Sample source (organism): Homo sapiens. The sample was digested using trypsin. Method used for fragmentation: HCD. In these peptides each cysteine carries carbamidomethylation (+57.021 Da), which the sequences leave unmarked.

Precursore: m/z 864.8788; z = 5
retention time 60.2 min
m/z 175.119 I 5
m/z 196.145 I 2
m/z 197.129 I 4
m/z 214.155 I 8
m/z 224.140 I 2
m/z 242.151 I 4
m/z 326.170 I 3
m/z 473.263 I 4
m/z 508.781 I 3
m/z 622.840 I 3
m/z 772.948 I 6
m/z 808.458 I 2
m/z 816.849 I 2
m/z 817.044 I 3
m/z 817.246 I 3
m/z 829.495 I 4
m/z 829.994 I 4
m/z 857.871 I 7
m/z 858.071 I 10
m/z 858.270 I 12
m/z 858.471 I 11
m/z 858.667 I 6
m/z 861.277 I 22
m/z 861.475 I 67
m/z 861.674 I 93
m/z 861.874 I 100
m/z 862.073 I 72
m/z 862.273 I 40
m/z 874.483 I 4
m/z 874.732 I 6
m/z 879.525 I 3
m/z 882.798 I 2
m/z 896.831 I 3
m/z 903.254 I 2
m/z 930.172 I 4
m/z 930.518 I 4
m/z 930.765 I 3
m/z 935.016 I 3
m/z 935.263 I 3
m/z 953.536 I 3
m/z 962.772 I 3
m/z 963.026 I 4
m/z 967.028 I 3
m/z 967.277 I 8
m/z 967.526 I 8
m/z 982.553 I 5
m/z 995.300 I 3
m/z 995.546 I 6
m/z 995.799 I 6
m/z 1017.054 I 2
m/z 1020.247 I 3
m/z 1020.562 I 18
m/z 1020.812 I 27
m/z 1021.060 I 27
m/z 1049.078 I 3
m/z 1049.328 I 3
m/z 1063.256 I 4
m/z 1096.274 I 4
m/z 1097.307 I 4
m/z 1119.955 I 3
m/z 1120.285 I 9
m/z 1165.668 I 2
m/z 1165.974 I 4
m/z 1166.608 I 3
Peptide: QLTLEQLHAVEISAVHSRDHGLEVLGLVRVPLYTQKDR (confidence 90%)
Mods: none
Mass error: +1.7 ppm
Share of listed intensity explained: 64%
Bonds covered: 12 of 37
Protein match: Tudor-interacting repair regulator protein (NUDT16L1, Q9BRJ7)
Protein positions: 116-153
Observed mass: 4319.358 Da
Order taken from the database: Q1-L2, T3-H8, A14-V15, H16-V24, G26-V30, P31-D37
Fragment annotation:
175.119: y1
214.155: a2
224.140: b2-H2O
242.151: b2
326.170: b3-NH3
473.263: b8-H2O++
508.781: b9-H2O++
622.840: b11-H2O++
772.948: y13++
808.458: b7-H2O
829.495: y14++
829.994: y14++ M+1
861.277: prec-H2O^5
861.475: prec-NH3^5
861.674: prec-NH3^5 M+1
861.874: prec-NH3^5 M+2
862.073: prec-NH3^5 M+3
896.831: y23+++
953.536: y25+++
982.553: y26+++
1020.247: y27+++
1020.562: y8
1063.256: y28+++
1096.274: y29+++
1119.955: y30+++
1120.285: y30+++ M+1